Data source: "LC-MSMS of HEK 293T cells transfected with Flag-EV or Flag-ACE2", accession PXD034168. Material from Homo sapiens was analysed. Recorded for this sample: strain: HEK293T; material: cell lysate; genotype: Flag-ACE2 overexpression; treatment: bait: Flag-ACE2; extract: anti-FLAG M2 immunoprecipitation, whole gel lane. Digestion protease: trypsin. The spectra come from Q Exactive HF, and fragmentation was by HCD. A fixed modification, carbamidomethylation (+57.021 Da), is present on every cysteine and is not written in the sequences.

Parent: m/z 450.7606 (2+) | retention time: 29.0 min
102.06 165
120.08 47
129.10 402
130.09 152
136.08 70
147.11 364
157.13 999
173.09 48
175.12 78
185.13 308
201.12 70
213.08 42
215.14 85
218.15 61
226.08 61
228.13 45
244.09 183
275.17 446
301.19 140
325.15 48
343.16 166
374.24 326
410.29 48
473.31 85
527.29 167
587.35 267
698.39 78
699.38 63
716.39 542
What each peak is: 147.11 = y1 +K; 218.15 = y2 +A; 275.17 = y3 +G; 374.24 = y4 +V; 473.31 = y5 +V; 587.35 = y6 +N; 716.39 = y7 +E; 185.13 = b2 +AL; 129.10 = y1-H2O; 130.09 = y1-NH3; 201.12 = y2-NH3; 698.39 = y7-H2O; 157.13 = a2; 226.08 = int EN-H2O; 244.09 = int EN; 325.15 = int ENV-H2O; 343.16 = int ENV; 102.06 = Imm-E
Suggested sequence: ALENVVGAK
Estimated confidence: 0.99
Molecular formula: C39H69N11O13
Calculated mass: 899.5076 Da
Precursor mass error: -1.1 ppm
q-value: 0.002
Protein: Angiotensin-converting enzyme 2 (ACE2, Q9BYF1)
Protein positions: 569-577
Species: Homo sapiens
Measured neutral mass: 899.507 Da
Stretches of unproven order: A1-L2